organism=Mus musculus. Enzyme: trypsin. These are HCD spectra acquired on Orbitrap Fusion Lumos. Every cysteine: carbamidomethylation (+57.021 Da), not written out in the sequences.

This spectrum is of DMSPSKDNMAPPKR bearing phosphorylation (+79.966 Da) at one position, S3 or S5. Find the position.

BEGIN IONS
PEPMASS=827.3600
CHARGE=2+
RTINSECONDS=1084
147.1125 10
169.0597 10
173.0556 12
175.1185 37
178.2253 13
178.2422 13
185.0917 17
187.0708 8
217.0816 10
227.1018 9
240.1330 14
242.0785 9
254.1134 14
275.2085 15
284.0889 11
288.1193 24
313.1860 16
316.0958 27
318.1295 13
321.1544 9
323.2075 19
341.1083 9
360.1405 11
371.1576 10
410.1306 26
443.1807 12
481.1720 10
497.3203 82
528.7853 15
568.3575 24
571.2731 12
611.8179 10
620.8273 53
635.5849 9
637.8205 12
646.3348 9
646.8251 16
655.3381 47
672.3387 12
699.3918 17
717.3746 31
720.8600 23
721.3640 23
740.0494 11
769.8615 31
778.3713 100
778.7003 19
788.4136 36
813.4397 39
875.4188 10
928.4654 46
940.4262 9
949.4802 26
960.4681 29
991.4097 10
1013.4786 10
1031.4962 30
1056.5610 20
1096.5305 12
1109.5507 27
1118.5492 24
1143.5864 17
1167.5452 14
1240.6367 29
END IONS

S3, not S5, is consistent with y11++ at 620.8273, y10 at 1143.5864 and y11 at 1240.6367. Site = S3; peptide = DMS(ph)PSKDNMAPPKR.

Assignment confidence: confident
Interpreted peaks:
y1 175.1185
y4 497.3203
y5 568.3575
y6 699.3918
y7 813.4397
y8 928.4654
y9 1056.5610
y9++ 528.7853
y10 1143.5864
y11 1240.6367
y11++ 620.8273
y11-H2O++ 611.8179
y12-H3PO4++ 655.3381
y13-H3PO4++ 720.8600
b3-H3PO4 316.0958
precursor-H3PO4++ 778.3713
PS internal 185.0917
PSK internal 313.1860
PPK internal 323.2075
y13-H3PO4++ isotope 721.3640